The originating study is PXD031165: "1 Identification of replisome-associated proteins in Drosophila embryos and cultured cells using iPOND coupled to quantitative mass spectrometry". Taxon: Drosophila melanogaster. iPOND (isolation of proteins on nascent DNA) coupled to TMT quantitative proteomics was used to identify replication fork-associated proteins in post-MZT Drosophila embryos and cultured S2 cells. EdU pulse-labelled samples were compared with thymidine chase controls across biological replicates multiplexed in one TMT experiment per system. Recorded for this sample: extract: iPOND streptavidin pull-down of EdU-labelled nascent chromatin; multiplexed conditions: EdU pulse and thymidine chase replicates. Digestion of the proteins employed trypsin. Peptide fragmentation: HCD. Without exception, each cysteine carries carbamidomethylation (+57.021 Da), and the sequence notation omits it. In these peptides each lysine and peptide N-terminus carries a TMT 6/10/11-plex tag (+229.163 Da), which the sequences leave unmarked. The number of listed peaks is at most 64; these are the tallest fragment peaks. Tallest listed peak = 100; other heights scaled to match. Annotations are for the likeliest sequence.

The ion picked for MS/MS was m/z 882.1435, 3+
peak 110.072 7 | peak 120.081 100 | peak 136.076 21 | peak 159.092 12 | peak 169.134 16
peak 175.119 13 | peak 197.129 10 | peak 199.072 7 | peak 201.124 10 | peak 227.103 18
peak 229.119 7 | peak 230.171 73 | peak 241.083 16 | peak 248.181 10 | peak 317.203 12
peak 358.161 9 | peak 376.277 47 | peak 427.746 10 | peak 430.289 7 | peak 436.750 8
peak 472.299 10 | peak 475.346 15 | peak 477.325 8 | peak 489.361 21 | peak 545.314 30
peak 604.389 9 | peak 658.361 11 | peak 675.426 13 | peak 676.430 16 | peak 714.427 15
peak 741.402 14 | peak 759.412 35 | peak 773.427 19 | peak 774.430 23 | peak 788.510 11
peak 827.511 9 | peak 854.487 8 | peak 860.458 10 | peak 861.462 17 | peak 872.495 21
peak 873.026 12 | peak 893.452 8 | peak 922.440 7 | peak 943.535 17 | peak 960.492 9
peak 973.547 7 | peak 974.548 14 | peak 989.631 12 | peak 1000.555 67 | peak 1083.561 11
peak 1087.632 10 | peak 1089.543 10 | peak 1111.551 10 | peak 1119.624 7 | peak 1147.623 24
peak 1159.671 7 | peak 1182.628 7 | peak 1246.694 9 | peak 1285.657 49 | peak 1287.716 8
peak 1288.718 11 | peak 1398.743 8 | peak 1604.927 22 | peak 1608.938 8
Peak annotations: y9 960.492; y10 +E 1089.543; y12 +PV 1285.657; y13 +L 1398.743; b2 +IE 472.299; b4 +GE 658.361; b5 +T 759.412; b6 +L 872.495; b7 +A 943.535; b8 +G 1000.555; b9 +F 1147.623; b10 +V 1246.694; b5-H2O 741.402; b6-H2O 854.487; a9 1119.624; Imm-F 120.081; intact tag 230.171
Call: IEGETLAGFVLPVEGRPQEFAVG
Estimated probability: 0.99
PTMs: only the fixed ones
Precursor mass error: -0.9 ppm